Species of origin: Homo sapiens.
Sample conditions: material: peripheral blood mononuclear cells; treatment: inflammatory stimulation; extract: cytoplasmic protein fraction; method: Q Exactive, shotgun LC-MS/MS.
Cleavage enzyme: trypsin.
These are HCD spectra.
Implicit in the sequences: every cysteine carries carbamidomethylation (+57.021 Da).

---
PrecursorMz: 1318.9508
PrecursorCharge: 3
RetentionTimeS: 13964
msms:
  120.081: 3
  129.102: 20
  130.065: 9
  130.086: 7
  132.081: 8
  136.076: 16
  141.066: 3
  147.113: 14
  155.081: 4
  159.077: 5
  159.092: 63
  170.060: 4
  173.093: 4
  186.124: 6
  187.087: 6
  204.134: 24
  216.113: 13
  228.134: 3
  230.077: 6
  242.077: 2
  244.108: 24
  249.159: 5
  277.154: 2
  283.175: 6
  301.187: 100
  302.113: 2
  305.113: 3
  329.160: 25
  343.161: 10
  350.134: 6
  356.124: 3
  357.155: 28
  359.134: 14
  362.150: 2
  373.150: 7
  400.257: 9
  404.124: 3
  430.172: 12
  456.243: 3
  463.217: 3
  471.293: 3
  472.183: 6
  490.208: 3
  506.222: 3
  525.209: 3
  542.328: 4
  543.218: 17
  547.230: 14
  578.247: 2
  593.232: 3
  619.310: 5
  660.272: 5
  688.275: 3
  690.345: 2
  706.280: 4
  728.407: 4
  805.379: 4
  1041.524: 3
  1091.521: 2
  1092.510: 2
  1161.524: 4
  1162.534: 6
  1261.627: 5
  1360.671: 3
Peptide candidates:
  (+43.01)-AGWNAYIDNLMADGTCQDAAIVGYKDSPSVWAAVPGK (low)
Precursor neutral mass: 3953.831 Da
Peak identities: {"y1-H2O+": 129.102, "y1-NH3+": 130.086, "imm(Y)": 136.076, "internal-GT-H2O": 141.066, "y1+": 147.113, "internal-PG": 155.081, "internal-GT": 159.077, "imm(W)": 159.092, "y2-H2O+": 186.124, "y2+": 204.134, "internal-GW-CO": 216.113, "internal-NL": 228.134, "internal-DN": 230.077, "internal-GW": 244.108, "internal-YI-CO": 249.159, "internal-YI": 277.154, "y3-H2O+": 283.175, "y3+": 301.187, "internal-WAA": 329.160, "internal-IDN": 343.161, "y4+": 400.257, "internal-CQD": 404.124, "internal-IDNL": 456.243, "internal-AYID": 463.217, "y5+": 471.293, "internal-YIDN": 506.222, "y6+": 542.328, "b6-H2O+": 688.275, "y7+": 728.407, "b10+": 1161.524, "b10+ 13C": 1162.534}